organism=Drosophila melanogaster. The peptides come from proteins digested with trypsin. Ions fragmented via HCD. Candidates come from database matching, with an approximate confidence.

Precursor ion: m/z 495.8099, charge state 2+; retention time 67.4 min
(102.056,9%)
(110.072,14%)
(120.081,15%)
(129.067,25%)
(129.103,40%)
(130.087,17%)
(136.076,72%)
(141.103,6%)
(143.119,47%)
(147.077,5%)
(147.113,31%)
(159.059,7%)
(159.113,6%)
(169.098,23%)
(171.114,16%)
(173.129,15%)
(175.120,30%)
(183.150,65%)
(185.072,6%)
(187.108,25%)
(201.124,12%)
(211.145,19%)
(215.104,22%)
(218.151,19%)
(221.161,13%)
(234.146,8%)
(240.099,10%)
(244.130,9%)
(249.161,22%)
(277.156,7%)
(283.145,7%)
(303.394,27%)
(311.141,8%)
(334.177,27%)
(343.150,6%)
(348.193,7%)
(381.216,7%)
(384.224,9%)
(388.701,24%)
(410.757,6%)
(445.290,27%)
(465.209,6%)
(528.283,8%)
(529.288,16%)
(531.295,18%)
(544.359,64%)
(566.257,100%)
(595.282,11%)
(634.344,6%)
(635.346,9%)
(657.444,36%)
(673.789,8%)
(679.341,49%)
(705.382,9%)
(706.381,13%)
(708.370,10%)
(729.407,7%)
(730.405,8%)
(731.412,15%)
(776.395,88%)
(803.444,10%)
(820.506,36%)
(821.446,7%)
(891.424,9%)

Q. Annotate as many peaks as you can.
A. 136.076 (Imm-Y), 143.119 (a2), 171.114 (b2), 175.120 (y1), 334.177 (b3), 410.757 (y7++), 445.290 (y4), 544.359 (y5), 657.444 (y6), 820.506 (y7)

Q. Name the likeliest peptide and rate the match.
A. GIYIVAAKR (99%)

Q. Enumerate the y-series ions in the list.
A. y1, y4, y5, y6 and y7.

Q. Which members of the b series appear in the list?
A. b2 and b3.

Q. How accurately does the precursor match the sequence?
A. Expected m/z 495.8084; deviation +3.1 ppm.

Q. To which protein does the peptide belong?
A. HL08109p (Acaa, Q9VL70), residues 7 to 15.